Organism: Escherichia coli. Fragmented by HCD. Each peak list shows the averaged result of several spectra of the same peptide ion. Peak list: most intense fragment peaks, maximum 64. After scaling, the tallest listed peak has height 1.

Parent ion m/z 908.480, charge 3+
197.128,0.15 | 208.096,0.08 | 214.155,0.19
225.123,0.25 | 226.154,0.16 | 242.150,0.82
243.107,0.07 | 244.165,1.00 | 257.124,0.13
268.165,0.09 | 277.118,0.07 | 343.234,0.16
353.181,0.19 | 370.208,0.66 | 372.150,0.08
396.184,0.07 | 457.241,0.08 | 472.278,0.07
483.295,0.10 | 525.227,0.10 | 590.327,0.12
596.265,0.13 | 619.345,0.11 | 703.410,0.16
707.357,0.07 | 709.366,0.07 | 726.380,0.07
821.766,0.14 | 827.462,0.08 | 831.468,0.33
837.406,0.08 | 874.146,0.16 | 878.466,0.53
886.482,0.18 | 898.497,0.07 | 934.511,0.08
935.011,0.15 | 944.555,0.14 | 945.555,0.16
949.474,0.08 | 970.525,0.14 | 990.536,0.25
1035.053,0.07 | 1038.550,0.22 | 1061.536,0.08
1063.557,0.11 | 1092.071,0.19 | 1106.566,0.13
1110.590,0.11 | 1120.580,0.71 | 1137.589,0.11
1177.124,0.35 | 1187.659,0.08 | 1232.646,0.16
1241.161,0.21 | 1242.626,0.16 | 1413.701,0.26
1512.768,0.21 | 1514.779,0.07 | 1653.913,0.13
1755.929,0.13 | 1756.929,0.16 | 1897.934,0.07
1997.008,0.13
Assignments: y2 +PK = 244.165 | y3 +V = 343.234 | y4 +E = 472.278 | y5 +F = 619.345 | y15 = 1755.929 | y15^2 = 878.466 | y16^2 +I = 935.011 | y17^2 +A = 970.525 | y18^2 +E = 1035.053 | y19^2 +G = 1063.557 | y20^2 +G = 1092.071 | y21^2 +G = 1120.580 | y22^2 +L = 1177.124 | b2 +LQ = 242.150 | y2-H2O = 226.154 | y23-H2O^2 = 1232.646 | b2-NH3 = 225.123 | b3-H2O = 353.181 | b9-H2O = 837.406 | a2 = 214.155 | int VP = 197.128 | int FE = 277.118 | y15 isotope = 1756.929
Candidate peptides:
1. LQQ[Deamidated]LGGGEAIPLEGREENIVFEVPK (confidence 0.98)
Mods: deamidation on Q3
Elemental formula: C121H195N31O40
Matched intensity: 51%
Protein's organism: Escherichia coli
Order not fixed by the main ion series: L1-Q2, P11-V20, P24-K25